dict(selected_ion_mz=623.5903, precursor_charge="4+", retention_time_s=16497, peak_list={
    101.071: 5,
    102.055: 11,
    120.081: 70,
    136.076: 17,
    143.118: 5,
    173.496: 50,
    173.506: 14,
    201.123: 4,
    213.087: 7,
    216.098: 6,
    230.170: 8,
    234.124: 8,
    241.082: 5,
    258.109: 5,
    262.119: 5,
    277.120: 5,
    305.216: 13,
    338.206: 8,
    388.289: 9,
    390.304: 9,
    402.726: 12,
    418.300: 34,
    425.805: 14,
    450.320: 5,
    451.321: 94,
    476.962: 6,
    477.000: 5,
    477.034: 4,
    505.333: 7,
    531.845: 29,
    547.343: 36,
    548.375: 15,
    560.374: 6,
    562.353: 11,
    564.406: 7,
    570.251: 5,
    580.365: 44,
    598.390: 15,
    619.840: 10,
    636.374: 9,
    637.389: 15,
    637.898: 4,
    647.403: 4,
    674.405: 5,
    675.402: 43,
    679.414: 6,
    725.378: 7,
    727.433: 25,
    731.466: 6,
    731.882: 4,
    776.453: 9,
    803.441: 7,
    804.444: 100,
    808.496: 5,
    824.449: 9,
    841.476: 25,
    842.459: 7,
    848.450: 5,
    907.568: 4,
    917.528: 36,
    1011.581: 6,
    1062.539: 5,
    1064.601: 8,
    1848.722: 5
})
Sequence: [TMTpro]-LEQELFSGGNTGINFEK[TMTpro] (0.99)
Modified residues: a TMTpro tag on the N-terminus and a TMTpro tag on K17
Molecular formula: C99[13C]14H177N23[15N]4O35
Calculated monoisotopic mass: 2490.3251 Da
Precursor mass error: +2.8 ppm
Intensity explained: 63%
Bond coverage: 11 of 16
Annotation: 804.444 [b4], 451.321 [y1], 120.081 [immonium F], 580.365 [y2], 675.402 [b3], 547.343 [b2], 917.528 [b5], 418.300 [b1], 841.476 [y4], 727.433 [y3], 305.216 [cleaved tag], 102.055 [immonium E], 562.353 [y2-H2O], 776.453 [a4], 824.449 [y4-NH3], 390.304 [a1], 1064.601 [b6], 234.124 [int(NF-CO)], 1011.581 [y6], 216.098 [int(NT)], 262.119 [int(NF)], 101.071 [immonium Q], 258.109 [int(EQ)], 277.120 [int(FE)], 647.403 [a3]

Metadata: This one is from Mus musculus. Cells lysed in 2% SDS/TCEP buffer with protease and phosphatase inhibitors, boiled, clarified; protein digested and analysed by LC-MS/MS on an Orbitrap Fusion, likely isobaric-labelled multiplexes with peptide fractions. The protease here was trypsin. Fragmentation was carried out by HCD, with Orbitrap Fusion as the instrument.